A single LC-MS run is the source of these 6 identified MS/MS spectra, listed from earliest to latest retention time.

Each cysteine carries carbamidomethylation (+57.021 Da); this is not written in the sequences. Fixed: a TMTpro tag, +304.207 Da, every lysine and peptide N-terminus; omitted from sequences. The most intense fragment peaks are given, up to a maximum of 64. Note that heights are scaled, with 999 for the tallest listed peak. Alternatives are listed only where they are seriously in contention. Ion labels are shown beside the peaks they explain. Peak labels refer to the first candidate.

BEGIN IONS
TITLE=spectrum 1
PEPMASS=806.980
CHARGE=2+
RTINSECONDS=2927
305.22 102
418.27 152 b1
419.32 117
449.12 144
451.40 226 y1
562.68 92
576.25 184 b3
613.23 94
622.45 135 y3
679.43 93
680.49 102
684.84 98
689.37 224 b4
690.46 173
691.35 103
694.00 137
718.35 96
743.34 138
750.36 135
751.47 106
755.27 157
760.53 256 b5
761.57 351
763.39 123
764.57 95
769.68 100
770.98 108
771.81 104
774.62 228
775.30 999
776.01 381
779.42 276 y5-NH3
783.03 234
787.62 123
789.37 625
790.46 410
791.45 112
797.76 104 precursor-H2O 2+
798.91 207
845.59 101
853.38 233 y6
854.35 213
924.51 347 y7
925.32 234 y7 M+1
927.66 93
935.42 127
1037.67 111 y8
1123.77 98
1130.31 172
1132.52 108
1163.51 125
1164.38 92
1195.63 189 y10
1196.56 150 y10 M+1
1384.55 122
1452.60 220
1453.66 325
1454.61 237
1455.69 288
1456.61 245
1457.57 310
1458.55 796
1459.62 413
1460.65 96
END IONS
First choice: LSAIAGSSGNK
Assignment confidence: 99%
Other candidates: -
Calculated mass: 1611.9441 Da
Intensity explained: 22%
Bond coverage: 6 of 10
Residues the ladder does not order: S2-A3, G6-S8, G9-N10

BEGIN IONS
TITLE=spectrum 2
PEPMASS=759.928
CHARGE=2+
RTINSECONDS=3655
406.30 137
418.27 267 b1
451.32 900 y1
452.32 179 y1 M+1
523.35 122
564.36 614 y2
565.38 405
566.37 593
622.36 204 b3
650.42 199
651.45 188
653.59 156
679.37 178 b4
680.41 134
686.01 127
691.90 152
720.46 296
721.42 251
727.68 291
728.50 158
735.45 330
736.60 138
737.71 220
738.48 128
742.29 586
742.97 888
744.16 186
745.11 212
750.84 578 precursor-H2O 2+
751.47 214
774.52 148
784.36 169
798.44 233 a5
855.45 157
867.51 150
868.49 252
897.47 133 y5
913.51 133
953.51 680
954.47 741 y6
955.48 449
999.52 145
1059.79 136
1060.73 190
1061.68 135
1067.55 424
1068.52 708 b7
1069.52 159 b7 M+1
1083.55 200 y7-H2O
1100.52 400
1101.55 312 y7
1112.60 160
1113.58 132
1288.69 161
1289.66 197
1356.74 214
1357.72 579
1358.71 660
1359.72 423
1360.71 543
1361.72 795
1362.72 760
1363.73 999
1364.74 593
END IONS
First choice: LM[+15.9949]GGM[+15.9949]EIK
Assignment confidence: 99%
Other candidates: -
Calculated mass: 1517.8443 Da
Intensity explained: 25%
Bond coverage: 6 of 7
Residues the ladder does not order: M5-E6

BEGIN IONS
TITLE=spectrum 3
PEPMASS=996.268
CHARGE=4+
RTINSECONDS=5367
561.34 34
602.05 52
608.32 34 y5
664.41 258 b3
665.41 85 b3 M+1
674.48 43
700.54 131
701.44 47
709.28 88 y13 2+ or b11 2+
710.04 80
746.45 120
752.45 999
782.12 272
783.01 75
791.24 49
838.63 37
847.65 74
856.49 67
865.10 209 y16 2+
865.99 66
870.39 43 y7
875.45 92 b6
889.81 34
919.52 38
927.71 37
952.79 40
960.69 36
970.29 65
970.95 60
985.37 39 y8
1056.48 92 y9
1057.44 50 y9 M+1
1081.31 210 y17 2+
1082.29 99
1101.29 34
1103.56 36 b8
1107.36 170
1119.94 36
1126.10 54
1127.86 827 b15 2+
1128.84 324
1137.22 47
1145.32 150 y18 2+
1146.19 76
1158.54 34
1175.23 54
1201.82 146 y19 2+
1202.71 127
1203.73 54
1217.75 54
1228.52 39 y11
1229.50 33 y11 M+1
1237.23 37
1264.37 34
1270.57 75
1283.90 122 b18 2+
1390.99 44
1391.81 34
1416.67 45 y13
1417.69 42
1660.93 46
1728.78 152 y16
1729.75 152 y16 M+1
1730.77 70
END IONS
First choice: M[+15.9949]VIPGGIDVNTYLQKPSQGMTAADDFFQGTR
Assignment confidence: 99%
Other candidates: -
Calculated mass: 3981.0262 Da
Intensity explained: 42%
Bond coverage: 13 of 30
Residues the ladder does not order: M1-I3, P4-G6, I7-D8, V9-Y12, P16-Q18, G19-M20, T21-A22, D25-F26, F27-R31

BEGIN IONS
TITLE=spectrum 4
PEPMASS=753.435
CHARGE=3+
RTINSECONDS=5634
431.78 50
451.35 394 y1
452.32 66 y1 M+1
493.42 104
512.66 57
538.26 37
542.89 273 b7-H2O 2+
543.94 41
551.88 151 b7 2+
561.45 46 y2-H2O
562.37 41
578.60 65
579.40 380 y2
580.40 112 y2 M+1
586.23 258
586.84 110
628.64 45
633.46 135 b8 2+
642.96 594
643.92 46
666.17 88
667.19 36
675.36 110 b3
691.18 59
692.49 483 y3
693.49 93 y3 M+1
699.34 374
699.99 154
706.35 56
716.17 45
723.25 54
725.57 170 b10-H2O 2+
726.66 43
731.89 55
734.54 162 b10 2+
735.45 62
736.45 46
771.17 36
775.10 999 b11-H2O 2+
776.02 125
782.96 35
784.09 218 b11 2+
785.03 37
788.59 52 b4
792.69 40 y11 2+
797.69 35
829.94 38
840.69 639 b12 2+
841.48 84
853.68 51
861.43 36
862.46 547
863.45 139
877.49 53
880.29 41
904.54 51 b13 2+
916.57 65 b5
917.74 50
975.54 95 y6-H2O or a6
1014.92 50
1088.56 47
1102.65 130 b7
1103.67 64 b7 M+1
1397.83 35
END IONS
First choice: LQELQSVYDSVLQK
Assignment confidence: 99%
Other candidates: -
Calculated mass: 2257.2815 Da
Intensity explained: 55%
Bond coverage: 9 of 13
Residues the ladder does not order: L1-E3, S6-V7, D9-S10

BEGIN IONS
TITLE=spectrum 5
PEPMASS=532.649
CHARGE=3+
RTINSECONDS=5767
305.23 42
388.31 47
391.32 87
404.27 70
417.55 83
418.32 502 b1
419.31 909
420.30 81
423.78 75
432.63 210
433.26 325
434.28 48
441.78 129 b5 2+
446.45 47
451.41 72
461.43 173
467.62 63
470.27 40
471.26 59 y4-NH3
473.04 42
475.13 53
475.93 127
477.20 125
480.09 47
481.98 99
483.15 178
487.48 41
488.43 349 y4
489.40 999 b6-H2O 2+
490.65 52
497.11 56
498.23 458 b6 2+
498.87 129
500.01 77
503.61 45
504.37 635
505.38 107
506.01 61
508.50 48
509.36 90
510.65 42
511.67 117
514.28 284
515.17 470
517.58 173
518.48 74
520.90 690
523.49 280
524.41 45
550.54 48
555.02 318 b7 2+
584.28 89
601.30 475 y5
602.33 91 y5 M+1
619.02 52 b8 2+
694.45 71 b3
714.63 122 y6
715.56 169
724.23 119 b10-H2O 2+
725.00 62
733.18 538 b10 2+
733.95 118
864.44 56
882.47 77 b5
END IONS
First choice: IIYSTLLQNNI
Assignment confidence: 90%
Other candidates: -
Calculated mass: 1594.9255 Da
Intensity explained: 38%
Bond coverage: 7 of 10
Residues the ladder does not order: I2-Y3, S4-T5

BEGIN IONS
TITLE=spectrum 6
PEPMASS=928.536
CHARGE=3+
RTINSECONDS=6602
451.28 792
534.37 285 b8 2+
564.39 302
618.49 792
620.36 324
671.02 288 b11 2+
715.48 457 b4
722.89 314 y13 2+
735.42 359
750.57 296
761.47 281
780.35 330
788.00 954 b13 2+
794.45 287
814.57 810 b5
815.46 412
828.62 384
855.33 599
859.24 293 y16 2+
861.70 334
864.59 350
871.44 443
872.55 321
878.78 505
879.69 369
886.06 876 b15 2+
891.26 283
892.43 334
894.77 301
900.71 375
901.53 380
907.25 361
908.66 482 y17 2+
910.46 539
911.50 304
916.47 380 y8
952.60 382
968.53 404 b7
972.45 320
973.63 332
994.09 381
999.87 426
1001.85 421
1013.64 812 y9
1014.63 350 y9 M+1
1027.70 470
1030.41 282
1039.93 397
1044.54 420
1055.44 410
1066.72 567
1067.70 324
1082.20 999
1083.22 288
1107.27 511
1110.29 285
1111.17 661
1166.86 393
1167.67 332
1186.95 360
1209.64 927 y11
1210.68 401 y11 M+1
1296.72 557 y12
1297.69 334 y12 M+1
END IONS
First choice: SPLLVGPVSVSFSPVPSLAEIVER
Assignment confidence: 90%
Other candidates: -
Calculated mass: 2782.5805 Da
Intensity explained: 32%
Bond coverage: 9 of 23
Residues the ladder does not order: S1-L4, G6-P7, S9-S11, P14-V15, S17-R24

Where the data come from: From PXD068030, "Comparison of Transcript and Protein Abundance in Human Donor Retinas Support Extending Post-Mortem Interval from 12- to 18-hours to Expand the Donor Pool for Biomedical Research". Sample organism: Homo sapiens. Recorded for this sample: material: retina (macular punch inferior to fovea); mixed in multiplex: post-mortem interval 12 h and 18 h, 7 donors; fraction: high pH fraction 32% acetonitrile. Protease for the digest: trypsin. Spectra were acquired by CID fragmentation; the instrument was Orbitrap Eclipse. Fragment tolerance: 0.5 m/z.